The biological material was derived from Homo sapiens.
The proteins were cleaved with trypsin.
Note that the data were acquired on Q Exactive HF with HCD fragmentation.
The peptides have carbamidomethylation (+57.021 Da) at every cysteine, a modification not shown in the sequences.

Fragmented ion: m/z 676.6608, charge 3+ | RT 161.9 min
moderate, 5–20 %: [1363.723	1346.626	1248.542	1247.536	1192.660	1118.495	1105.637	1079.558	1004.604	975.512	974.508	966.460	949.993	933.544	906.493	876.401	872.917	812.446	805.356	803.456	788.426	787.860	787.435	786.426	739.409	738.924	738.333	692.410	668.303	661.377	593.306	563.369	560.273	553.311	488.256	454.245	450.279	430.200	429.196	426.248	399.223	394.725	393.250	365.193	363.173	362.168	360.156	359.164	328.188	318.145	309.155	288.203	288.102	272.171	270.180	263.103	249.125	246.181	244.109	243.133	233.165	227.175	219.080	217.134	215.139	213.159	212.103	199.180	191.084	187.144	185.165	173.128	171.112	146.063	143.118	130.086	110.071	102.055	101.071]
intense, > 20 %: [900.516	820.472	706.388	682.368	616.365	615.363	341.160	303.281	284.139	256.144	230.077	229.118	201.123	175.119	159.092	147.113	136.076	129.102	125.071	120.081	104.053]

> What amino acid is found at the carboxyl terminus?
That is lysine (K).

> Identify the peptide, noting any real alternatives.
PWGIVEVENQAHCDFVK
Confidence in the match: almost certain
Alternative assignments: none close

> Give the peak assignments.
147.113  y1
246.181  y2
393.250  y3
668.303  y5
805.356  y6
876.401  y7
1118.495  y9
1247.536  y10
1346.626  y11
738.333  y12^2
787.860  y13^2
872.917  y15^2
284.139  b2
341.160  b3
454.245  b4
553.311  b5
682.368  b6
129.102  y1-H2O
130.086  y1-NH3
430.200  y7-NH3^2
256.144  a2
426.248  a4
270.180  int GIV
328.188  int VEV
362.168  int DFV
399.223  int GIVE
101.071  imm. Q
102.055  imm. E
110.071  imm. H
120.081  imm. F
159.092  imm. W
1248.542  y10 iso1

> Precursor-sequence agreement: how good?
Using the theoretical m/z of 676.6596, one obtains an error of +1.7 ppm.

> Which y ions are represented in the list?
y1, y2, y3, y5, y6, y7, y9, y10, y11, y12, y13 and y15.